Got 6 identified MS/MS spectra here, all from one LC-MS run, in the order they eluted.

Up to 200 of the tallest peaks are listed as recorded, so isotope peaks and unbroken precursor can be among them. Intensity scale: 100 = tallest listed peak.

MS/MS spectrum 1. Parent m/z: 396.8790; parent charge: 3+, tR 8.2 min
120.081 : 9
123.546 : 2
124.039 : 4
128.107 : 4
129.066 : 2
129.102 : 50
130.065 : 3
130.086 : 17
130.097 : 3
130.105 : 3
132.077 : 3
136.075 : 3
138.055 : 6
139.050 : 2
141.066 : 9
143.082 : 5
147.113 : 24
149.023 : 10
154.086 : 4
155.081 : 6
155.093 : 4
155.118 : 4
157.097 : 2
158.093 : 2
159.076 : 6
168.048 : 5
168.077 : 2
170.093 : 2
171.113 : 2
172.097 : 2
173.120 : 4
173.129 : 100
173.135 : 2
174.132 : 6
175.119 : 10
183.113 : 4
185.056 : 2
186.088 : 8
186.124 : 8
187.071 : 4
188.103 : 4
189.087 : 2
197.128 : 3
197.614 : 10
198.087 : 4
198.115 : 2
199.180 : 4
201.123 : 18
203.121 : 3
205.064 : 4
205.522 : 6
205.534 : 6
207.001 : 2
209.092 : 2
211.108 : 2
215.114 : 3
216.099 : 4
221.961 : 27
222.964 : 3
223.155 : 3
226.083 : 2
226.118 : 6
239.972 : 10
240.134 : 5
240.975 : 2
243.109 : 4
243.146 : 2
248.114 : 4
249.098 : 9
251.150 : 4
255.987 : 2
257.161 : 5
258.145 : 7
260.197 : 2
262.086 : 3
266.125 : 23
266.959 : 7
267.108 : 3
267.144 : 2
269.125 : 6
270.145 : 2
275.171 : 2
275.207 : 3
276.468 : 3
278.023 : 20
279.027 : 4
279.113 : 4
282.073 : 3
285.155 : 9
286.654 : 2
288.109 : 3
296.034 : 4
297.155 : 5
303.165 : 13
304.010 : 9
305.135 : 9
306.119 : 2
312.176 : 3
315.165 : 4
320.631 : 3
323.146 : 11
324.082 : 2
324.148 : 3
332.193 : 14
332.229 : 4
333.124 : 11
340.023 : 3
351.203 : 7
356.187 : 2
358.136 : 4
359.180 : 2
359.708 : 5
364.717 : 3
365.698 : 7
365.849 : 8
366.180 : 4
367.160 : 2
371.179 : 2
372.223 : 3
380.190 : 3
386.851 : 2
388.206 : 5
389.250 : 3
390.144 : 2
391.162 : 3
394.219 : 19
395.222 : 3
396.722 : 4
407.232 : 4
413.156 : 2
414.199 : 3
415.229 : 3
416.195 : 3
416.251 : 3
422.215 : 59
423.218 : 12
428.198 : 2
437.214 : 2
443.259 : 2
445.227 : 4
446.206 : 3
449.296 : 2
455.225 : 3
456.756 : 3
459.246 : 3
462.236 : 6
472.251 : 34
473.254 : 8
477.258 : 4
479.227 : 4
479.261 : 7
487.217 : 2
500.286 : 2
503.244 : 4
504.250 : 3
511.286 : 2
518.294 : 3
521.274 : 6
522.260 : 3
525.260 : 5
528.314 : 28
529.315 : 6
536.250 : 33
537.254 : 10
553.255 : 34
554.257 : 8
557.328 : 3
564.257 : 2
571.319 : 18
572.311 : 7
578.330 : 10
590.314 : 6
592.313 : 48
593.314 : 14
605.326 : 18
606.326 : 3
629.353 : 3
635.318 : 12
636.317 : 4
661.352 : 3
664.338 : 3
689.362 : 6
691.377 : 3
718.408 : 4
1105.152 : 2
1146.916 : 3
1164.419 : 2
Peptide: NQDLISENKK
Estimated probability: 0.90
Next best: -
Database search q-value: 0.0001 | Taxon: Homo sapiens
Interpreted peaks: 129.102 (y1-H2O) | 147.113 (y1) | 605.326 (y5) | 130.086 (y1-NH3) | 303.165 (y5++) | 359.708 (y6++) | 358.136 (b3) | 243.109 (b2) | 718.408 (y6) | 606.326 (y5 isotope) | 518.294 (y4) | 389.250 (y3) | 275.207 (y2) | 416.251 (y7++) | 372.223 (y3-NH3) | 215.114 (a2) | 226.083 (b2-NH3) | 500.286 (y4-H2O)
Further peaks fit a co-eluting peptide: TVANM(+15.99)IK/2 at m/z 396.72, with 201.123 (b2) | 260.197 (y2) | 407.232 (y3) | 521.274 (y4) | 592.313 (y5) | 691.377 (y6)

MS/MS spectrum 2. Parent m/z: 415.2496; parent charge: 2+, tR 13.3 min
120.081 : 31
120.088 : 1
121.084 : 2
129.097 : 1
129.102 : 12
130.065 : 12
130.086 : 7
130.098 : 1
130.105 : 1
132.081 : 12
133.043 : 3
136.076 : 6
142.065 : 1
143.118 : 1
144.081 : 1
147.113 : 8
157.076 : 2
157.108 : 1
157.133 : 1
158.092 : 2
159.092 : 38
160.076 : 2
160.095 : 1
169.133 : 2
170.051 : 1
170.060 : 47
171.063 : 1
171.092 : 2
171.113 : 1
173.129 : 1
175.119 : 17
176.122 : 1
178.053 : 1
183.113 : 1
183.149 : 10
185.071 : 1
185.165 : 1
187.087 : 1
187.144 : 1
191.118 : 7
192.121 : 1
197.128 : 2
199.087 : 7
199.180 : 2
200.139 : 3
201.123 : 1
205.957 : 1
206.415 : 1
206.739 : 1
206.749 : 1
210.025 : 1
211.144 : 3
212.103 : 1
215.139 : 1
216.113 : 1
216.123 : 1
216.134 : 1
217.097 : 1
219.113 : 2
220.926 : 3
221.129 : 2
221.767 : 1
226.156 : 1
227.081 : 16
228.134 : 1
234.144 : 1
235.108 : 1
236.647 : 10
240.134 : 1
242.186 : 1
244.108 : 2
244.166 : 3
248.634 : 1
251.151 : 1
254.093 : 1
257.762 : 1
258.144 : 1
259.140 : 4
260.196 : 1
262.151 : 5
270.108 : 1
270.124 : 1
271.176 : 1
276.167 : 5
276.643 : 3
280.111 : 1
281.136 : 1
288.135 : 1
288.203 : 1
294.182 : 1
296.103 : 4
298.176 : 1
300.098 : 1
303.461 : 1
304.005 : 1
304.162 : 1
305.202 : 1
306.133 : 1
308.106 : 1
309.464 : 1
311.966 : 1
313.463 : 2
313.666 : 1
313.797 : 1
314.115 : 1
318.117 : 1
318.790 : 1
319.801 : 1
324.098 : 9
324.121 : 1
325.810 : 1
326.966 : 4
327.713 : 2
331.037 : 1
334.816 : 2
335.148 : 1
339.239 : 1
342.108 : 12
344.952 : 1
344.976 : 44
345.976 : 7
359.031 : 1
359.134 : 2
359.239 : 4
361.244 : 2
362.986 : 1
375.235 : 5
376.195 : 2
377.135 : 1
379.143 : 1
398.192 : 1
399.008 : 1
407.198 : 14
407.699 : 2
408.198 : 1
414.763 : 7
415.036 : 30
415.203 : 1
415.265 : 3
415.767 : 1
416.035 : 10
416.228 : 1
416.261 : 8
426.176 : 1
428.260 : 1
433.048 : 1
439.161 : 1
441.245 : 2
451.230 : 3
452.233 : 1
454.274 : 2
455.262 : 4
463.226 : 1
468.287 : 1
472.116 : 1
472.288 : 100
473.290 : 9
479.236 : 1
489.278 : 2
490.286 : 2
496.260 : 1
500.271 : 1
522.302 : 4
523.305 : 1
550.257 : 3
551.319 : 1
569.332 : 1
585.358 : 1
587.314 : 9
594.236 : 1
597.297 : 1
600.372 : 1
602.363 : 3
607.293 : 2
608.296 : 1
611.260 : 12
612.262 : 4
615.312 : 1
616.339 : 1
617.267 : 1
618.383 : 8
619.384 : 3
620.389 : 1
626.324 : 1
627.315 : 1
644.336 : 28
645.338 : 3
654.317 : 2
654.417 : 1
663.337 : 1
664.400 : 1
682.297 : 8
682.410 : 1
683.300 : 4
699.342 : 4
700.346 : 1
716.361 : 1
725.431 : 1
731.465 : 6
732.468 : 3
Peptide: NILNSIR
Estimated probability: 0.85
Next best: -
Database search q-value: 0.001 | Taxon: Homo sapiens
Interpreted peaks: 175.119 (y1) | 375.235 (y3) | 455.262 (b4) | 200.139 (a2) | 602.363 (y5) | 158.092 (y1-NH3) | 489.278 (y4) | 288.203 (y2) | 176.122 (y1 isotope) | 271.176 (y2-NH3) | 228.134 (b2) | 157.108 (y1-H2O)
Further peaks fit a co-eluting peptide: GGGHVAQIYAIR/3 at m/z 414.56, with 359.239 (y3) | 408.198 (b5) | 479.236 (b6) | 522.302 (y4) | 607.293 (b7)

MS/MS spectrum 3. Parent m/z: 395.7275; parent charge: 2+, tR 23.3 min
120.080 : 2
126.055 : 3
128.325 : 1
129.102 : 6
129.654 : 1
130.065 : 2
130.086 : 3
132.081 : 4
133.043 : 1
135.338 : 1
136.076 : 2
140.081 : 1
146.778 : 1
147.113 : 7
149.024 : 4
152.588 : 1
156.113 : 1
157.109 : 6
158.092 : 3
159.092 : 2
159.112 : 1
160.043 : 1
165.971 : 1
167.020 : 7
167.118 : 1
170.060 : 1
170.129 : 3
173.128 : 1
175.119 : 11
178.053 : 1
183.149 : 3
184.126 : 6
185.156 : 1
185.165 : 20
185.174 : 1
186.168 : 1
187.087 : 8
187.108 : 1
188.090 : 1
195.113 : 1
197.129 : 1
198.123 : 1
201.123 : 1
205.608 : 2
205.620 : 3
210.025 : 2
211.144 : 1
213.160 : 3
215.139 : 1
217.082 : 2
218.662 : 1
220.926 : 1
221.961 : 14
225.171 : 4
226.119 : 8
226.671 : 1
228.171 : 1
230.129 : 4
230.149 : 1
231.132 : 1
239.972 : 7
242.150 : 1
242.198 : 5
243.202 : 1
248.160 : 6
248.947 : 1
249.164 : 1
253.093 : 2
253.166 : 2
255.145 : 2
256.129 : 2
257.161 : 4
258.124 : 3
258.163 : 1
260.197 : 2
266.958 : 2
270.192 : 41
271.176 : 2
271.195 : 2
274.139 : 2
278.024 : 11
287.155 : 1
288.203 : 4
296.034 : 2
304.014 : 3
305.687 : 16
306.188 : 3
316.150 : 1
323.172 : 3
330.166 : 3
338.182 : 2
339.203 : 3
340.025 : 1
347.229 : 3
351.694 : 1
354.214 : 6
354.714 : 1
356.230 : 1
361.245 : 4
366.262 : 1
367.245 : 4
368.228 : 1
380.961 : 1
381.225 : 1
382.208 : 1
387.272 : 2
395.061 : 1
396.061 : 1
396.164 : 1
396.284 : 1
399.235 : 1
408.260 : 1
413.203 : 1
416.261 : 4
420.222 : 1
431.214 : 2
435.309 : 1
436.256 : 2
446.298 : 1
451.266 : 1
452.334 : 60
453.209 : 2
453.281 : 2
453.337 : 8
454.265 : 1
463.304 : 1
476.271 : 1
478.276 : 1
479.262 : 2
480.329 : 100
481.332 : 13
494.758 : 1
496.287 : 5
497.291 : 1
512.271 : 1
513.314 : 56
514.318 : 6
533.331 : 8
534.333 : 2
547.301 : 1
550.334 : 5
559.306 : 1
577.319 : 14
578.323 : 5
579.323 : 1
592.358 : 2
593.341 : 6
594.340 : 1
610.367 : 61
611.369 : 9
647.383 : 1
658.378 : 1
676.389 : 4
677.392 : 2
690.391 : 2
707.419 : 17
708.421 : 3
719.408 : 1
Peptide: AWSVSLK
Estimated probability: 0.90
Next best: -
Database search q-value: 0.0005 | Taxon: Homo sapiens
Interpreted peaks: 533.331 (y5) | 147.113 (y1) | 129.102 (y1-H2O) | 230.129 (a2) | 347.229 (y3) | 130.086 (y1-NH3) | 258.124 (b2) | 534.333 (y5 isotope) | 260.197 (y2) | 159.092 (imm W) | 351.694 (y6-NH3++) | 719.408 (y6) | 215.139 (y4-NH3++) | 231.132 (a2 isotope) | 446.298 (y4)
Further peaks fit a co-eluting peptide: RLPLPPPQIR/3 at m/z 396.25, with 175.119 (y1) | 270.192 (b2) | 288.203 (y2) | 367.245 (b3) | 416.261 (y3) | 480.329 (b4) | 513.314 (y4) | 610.367 (y5) | 707.419 (y6)

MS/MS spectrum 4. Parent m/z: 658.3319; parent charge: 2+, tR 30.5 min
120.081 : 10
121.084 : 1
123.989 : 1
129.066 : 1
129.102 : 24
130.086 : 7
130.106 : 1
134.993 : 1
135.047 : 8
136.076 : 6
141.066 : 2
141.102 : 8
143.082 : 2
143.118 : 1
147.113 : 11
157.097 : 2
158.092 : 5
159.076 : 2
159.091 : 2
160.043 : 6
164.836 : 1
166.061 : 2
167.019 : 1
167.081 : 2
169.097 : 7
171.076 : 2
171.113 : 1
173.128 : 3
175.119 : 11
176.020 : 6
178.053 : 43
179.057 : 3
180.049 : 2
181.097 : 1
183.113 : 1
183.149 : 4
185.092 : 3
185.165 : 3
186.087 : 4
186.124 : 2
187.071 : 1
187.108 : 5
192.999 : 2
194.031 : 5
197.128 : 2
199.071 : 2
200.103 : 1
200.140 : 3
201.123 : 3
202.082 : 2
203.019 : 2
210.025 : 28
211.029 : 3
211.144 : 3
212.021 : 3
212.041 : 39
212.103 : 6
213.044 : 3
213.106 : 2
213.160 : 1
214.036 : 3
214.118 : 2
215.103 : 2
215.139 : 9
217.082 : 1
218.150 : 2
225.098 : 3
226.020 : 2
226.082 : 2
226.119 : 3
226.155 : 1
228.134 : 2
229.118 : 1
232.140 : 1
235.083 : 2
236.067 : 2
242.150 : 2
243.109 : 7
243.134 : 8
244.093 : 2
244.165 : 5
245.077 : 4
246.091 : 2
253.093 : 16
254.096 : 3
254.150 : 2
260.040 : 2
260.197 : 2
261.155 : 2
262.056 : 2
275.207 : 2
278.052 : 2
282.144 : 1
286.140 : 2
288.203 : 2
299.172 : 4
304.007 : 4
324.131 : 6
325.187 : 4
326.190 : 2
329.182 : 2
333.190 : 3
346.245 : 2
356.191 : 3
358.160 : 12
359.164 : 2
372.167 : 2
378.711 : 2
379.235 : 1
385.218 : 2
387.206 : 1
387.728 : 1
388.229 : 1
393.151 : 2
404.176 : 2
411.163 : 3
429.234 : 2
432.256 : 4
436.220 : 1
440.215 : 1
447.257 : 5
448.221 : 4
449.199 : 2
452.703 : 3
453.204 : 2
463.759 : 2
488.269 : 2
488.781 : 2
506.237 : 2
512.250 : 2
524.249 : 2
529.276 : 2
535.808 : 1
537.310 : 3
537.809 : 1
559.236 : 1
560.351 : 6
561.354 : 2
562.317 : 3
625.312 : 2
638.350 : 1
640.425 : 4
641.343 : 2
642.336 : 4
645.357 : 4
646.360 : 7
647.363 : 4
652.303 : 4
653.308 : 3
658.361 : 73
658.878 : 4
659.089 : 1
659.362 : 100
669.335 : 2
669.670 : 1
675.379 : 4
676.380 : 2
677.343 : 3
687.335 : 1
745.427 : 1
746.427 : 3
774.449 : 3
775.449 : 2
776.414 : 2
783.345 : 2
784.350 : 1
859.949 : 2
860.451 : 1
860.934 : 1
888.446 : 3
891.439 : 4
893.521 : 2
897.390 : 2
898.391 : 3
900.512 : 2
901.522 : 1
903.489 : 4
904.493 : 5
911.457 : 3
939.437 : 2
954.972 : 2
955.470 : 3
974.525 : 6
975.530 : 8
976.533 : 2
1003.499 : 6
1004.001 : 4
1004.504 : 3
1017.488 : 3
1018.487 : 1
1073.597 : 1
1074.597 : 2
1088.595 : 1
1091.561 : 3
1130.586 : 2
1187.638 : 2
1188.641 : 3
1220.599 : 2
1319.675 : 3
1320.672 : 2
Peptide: NALESYTYNIK
Estimated probability: 0.90
Next best: -
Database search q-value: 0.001 | Taxon: Homo sapiens
Interpreted peaks: 129.102 (y1-H2O) | 147.113 (y1) | 130.086 (y1-NH3) | 136.076 (imm Y) | 158.092 (a2) | 186.087 (b2) | 299.172 (b3) | 888.446 (y7) | 1017.488 (y8) | 260.197 (y2) | 130.106 (y1-H2O isotope) | 1018.487 (y8 isotope) | 638.350 (y5) | 282.144 (b3-NH3)

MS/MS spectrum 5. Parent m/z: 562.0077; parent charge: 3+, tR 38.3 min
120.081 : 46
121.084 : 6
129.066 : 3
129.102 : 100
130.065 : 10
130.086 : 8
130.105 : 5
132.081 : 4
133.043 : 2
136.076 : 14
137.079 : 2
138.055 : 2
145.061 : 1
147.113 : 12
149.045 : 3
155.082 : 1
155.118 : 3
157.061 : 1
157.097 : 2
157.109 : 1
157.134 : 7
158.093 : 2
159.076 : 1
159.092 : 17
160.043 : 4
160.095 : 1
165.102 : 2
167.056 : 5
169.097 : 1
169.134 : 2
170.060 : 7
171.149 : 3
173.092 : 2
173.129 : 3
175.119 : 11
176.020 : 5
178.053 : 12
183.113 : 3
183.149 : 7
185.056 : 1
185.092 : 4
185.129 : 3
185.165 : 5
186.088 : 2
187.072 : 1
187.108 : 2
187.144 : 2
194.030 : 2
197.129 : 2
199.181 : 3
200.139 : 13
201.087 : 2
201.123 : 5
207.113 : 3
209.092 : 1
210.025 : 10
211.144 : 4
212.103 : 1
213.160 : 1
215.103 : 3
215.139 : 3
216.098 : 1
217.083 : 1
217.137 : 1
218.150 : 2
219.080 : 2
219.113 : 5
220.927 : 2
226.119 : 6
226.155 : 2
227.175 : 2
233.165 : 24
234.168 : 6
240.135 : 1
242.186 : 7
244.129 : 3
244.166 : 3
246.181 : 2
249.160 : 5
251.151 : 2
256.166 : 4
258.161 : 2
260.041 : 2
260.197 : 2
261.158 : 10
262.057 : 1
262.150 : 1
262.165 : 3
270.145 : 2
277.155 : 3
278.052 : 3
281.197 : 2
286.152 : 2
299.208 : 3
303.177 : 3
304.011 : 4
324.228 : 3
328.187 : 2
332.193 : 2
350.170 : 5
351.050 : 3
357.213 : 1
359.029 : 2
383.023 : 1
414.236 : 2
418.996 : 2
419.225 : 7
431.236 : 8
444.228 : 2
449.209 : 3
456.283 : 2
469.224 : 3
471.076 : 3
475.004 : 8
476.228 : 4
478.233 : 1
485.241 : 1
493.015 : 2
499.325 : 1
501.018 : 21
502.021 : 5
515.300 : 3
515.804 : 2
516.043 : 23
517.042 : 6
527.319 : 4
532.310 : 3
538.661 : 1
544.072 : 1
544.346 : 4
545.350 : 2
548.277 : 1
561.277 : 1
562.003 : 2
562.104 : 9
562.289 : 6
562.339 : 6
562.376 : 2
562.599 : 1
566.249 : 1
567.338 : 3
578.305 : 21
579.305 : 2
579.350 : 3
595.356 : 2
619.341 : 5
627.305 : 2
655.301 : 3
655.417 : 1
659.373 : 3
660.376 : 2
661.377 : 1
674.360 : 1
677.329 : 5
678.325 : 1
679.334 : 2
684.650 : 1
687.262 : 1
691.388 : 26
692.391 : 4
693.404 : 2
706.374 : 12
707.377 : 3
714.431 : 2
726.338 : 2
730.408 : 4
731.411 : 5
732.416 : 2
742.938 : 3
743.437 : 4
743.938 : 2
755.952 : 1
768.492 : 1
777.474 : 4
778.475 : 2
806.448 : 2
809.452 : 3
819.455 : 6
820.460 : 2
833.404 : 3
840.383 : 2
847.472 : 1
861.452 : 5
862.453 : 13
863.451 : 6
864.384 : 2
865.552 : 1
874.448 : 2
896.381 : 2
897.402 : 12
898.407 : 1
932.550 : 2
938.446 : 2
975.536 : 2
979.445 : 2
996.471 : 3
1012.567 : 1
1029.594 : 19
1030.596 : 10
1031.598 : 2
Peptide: AKVDLKPLLSSLSANK
Estimated probability: 0.99
Next best: -
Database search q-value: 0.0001 | Taxon: Homo sapiens
Interpreted peaks: 129.102 (y1-H2O) | 1029.594 (y10) | 200.139 (b2) | 147.113 (y1) | 706.374 (y7) | 1030.596 (y10 isotope) | 261.158 (y2) | 130.086 (y1-NH3) | 419.225 (y4) | 819.455 (y8) | 130.105 (y1-H2O isotope) | 619.341 (y6) | 527.319 (b5) | 743.437 (y14++ isotope) | 183.113 (b2-NH3) | 299.208 (b3) | 262.165 (y2 isotope) | 532.310 (y5) | 742.938 (y14++) | 515.300 (y10++) | 244.129 (y2-NH3) | 579.350 (y11++) | 707.377 (y7 isotope) | 1031.598 (y10 2nd isotope) | 820.460 (y8 isotope) | 693.404 (y13++) | 281.197 (b3-H2O) | 332.193 (y3) | 562.003 (precursor+++) | 414.236 (b4) | 515.804 (y10++ isotope) | 743.938 (y14++ 2nd isotope) | 932.550 (y9) | 655.417 (b6) | 499.325 (a5) | 865.552 (b8) | 1012.567 (y10-NH3)

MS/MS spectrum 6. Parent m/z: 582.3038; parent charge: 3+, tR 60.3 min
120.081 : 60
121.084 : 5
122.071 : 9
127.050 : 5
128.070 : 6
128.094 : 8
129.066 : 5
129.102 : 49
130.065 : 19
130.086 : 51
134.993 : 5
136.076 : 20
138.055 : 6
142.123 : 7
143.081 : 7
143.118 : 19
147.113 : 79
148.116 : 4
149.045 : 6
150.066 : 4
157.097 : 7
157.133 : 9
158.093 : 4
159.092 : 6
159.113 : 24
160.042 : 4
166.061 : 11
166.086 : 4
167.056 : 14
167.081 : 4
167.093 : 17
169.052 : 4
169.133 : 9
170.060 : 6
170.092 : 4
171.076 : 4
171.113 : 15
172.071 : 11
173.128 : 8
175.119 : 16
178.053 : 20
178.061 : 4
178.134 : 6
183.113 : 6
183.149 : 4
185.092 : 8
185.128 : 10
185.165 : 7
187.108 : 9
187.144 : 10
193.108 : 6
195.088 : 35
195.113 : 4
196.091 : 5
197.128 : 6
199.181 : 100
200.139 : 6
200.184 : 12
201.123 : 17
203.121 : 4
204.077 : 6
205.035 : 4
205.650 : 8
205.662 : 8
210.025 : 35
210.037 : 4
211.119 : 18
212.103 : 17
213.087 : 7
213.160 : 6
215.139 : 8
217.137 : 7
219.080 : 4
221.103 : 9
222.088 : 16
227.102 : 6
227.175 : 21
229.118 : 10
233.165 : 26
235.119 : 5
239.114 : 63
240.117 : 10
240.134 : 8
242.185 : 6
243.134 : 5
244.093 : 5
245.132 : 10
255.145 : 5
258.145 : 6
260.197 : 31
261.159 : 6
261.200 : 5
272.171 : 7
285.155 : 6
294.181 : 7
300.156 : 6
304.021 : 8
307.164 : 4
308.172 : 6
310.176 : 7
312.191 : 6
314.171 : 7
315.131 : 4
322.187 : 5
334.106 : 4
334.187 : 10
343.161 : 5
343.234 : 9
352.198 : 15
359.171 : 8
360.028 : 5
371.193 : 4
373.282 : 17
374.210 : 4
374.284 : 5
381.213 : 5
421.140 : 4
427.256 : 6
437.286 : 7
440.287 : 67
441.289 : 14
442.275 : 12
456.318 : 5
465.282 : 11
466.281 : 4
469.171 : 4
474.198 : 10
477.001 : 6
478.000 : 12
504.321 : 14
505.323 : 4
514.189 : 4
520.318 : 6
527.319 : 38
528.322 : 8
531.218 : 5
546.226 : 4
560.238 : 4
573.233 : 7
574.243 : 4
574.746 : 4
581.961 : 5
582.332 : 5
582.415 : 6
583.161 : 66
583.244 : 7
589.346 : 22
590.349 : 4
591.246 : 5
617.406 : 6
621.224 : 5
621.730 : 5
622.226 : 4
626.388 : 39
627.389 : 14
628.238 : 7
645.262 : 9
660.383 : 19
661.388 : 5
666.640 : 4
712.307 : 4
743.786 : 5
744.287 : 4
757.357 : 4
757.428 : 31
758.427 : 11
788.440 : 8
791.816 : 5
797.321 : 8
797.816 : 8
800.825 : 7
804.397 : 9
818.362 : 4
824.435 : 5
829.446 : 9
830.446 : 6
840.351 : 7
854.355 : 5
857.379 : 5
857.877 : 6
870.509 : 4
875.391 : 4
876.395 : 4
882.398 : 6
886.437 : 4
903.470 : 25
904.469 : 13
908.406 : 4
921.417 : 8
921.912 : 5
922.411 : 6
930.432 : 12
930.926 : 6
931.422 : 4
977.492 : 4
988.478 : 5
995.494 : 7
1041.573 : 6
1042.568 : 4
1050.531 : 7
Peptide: VASMDSIGNLMVSPPVK
Estimated probability: 0.99
Next best: -
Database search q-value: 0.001 | Taxon: Homo sapiens
Interpreted peaks: 147.113 (y1) | 440.287 (y4) | 130.086 (y1-NH3) | 129.102 (y1-H2O) | 626.388 (y6) | 527.319 (y5) | 757.428 (y7) | 143.118 (a2) | 171.113 (b2) | 441.289 (y4 isotope) | 627.389 (y6 isotope) | 758.427 (y7 isotope) | 343.234 (y3) | 528.322 (y5 isotope) | 240.134 (b3-H2O) | 294.181 (int. PPV) | 573.233 (b6-H2O) | 1041.573 (y10) | 285.155 (int. IGN) | 258.145 (b3) | 591.246 (b6) | 988.478 (b10) | 381.213 (int. VSPP) | 857.379 (b9-H2O) | 334.106 (int. SMD) | 875.391 (b9) | 421.140 (int. SMDS) | 870.509 (y8) | 876.395 (b9 isotope) | 148.116 (y1 isotope) | 1042.568 (y10 isotope)

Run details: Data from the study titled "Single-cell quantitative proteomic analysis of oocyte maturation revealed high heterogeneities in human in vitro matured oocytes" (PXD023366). Taxon: Homo sapiens. Recorded for this sample: material: oocyte (single cell); time: metaphase II; treatment: in vitro maturation. Cleavage enzyme: trypsin. These are HCD spectra acquired on Q Exactive HF.